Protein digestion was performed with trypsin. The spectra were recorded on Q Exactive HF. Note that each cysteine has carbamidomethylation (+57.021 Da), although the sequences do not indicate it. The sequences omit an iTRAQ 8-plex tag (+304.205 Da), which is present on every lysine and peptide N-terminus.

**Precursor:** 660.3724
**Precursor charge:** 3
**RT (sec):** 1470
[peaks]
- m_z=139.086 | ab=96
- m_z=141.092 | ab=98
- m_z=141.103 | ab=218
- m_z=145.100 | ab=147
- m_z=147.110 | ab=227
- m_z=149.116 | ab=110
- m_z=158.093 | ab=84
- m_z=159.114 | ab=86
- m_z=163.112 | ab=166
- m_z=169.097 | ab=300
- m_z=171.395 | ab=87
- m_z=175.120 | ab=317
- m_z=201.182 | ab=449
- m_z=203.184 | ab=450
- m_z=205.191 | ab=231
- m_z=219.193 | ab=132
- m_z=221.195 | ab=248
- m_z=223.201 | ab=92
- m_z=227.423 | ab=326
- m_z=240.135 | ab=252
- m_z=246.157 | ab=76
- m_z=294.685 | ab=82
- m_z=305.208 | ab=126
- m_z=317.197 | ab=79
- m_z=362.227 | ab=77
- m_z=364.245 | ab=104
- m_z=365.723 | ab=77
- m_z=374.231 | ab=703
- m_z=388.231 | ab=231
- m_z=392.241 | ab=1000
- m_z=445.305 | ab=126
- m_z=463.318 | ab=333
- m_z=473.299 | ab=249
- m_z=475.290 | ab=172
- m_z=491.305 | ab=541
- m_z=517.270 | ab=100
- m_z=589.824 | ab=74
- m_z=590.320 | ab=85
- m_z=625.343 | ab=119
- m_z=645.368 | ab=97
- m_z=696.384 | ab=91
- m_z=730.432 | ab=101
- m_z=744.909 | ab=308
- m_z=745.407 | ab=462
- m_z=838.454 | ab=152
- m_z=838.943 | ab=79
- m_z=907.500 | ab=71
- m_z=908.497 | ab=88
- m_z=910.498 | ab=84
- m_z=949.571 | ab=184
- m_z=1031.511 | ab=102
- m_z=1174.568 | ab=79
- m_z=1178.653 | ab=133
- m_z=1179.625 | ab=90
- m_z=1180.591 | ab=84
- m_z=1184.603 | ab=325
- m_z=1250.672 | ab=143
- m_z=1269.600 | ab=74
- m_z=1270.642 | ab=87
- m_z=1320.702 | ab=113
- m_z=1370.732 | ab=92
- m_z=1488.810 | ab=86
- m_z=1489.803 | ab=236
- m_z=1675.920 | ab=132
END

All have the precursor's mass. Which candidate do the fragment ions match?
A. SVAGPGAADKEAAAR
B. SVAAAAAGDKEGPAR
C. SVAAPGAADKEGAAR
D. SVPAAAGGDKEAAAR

Option D: SVPAAAGGDKEAAAR. b and y ion matches: 11 for A, 6 for B, 9 for C and 17 for D.

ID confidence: 99%
Peak assignments:
158.093  y1-NH3
175.120  y1
240.135  internal-PAA
246.157  y2
317.197  y3
364.245  a1
388.231  y4
392.241  b1
463.318  a2
473.299  b2-H2O
475.290  y6 2+
491.305  b2
517.270  y5
589.824  y9 2+
590.320  y9 2+ isotope
625.343  y10 2+
696.384  y12 2+
730.432  b5
744.909  y13 2+
745.407  y13 2+ isotope
949.571  y6
1178.653  y9
1320.702  y11
1488.810  y13